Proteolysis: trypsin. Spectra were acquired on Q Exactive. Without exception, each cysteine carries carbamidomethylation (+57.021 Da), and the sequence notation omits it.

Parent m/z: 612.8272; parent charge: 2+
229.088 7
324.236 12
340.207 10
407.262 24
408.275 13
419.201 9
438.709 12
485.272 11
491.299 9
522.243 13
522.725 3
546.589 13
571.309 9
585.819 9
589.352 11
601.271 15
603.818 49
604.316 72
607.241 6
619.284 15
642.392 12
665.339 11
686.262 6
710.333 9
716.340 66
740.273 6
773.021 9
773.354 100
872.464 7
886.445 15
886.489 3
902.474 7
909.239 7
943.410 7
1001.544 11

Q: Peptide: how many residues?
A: Length: 11 residues.

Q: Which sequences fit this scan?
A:
1. QPLLGPPESMR, 99%

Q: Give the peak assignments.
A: y4 522.243, y5 619.284, y6 716.340, y7 773.354, y8 886.445, y5-18 601.271, b5-18 491.299, b9-17 902.474, prec-18^2+ 603.818, prec-17^2+ 604.316